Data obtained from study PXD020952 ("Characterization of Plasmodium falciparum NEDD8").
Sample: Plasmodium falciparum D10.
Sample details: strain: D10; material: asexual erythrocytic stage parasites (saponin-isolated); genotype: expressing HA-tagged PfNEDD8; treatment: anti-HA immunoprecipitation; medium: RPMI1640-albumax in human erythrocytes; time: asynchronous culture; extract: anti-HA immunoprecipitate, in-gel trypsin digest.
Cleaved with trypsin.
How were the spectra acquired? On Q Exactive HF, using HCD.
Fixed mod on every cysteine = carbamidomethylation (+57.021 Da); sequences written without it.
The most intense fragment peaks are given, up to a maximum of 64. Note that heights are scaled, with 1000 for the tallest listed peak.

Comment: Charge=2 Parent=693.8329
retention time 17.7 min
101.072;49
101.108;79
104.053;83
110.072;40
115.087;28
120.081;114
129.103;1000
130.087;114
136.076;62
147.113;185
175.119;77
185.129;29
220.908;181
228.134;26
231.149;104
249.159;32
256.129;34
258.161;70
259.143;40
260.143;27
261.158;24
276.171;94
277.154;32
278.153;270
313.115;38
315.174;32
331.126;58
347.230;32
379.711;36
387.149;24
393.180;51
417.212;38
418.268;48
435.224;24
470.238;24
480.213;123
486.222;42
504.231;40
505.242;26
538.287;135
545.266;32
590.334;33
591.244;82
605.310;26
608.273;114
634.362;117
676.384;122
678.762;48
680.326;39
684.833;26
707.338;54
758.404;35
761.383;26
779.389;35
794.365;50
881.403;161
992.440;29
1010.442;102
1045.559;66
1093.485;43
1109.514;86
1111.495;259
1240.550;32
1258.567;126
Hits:
* KFTESSVQSDMK - 99%
Modifications: none | Theoretical neutral mass: 1385.6497 Da | Bond coverage: 11 of 11 | Source protein: Heat shock 70 kDa protein (P11144) | Taxon: Plasmodium falciparum | Observed mass: 1385.651 Da
Fragment assignments:
101.072;49 [imm(Q)]
101.108;79 [a1]
104.053;83 [imm(M)]
110.072;40 [?]
115.087;28 [?]
120.081;114 [imm(F)]
129.103;1000 [y1-H2O]
130.087;114 [y1-NH3]
136.076;62 [?]
147.113;185 [y1]
175.119;77 [?]
185.129;29 [?]
220.908;181 [?]
228.134;26 [internal VQ]
231.149;104 [?]
249.159;32 [?]
256.129;34 [?]
258.161;70 [b2-H2O]
259.143;40 [b2-NH3]
260.143;27 [y2-H2O]
261.158;24 [?]
276.171;94 [b2]
277.154;32 [?]
278.153;270 [y2]
313.115;38 [internal QSD-H2O]
315.174;32 [?]
331.126;58 [internal QSD]
347.230;32 [?]
379.711;36 [?]
387.149;24 [?]
393.180;51 [y3]
417.212;38 [?]
418.268;48 [?]
435.224;24 [?]
470.238;24 [?]
480.213;123 [y4]
486.222;42 [?]
504.231;40 [?]
505.242;26 [?]
538.287;135 [?]
545.266;32 [?]
590.334;33 [?]
591.244;82 [y5-NH3]
605.310;26 [?]
608.273;114 [y5]
634.362;117 [?]
676.384;122 [?]
678.762;48 [?]
680.326;39 [b6]
684.833;26 [parent-H2O++]
707.338;54 [y6]
758.404;35 [?]
761.383;26 [b7-H2O]
779.389;35 [b7]
794.365;50 [y7]
881.403;161 [y8]
992.440;29 [y9-H2O]
1010.442;102 [y9]
1045.559;66 [?]
1093.485;43 [y10-H2O]
1109.514;86 [b10]
1111.495;259 [y10]
1240.550;32 [b11]
1258.567;126 [y11]